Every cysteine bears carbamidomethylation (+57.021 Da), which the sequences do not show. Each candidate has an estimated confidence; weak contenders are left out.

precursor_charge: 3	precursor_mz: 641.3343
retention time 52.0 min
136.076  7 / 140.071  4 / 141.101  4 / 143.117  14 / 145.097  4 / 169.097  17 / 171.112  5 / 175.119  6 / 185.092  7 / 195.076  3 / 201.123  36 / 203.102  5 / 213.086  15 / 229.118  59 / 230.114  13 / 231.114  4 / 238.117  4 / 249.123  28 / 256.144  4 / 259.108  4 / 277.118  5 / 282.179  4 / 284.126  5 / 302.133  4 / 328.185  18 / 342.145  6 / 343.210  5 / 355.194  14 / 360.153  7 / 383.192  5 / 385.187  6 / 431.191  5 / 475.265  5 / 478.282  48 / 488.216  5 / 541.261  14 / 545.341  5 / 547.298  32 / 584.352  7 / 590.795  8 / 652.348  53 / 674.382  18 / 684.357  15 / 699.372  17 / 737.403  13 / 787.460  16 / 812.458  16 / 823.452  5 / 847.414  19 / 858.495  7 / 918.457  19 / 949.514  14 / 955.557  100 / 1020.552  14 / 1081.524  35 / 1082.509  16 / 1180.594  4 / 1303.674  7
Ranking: {"EFTAGLPWAHLDIAGPAR": "99%"}
Modifications: none; Explained intensity: 27%; Bonds covered: 10 of 17; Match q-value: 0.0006; Protein: Probable cytosol aminopeptidase (RAM_05400, A0A9R0NRZ9); Protein positions: 428-445; Species: Amycolatopsis mediterranei; Precursor neutral mass: 1920.981 Da
Peak assignments:
652.348 → y_12++
249.123 → a_2
699.372 → y_7
812.458 → y_8
949.514 → y_9
1020.552 → y_10
230.114 → internal TAG
737.403 → y_14++
360.153 → b_3-H2O
584.352 → y_6
1303.674 → y_12
175.119 → y_1
823.452 → y_16++
488.216 → b_5-H2O
343.210 → y_3
431.191 → b_4-H2O
277.118 → b_2
475.265 → y_9++
259.108 → b_2-H2O
Probably co-isolated: ETAVLDLVYAYHPQFR (3+), giving b_3 302.133, y_4 547.298, y_5 684.357, y_6 847.414, y_7 918.457, y_8 1081.524, y_9 1180.594

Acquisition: The sample is from Amycolatopsis mediterranei S699. Sample conditions: material: cells. Protein digestion was performed with trypsin. What were the spectra measured on? Q Exactive.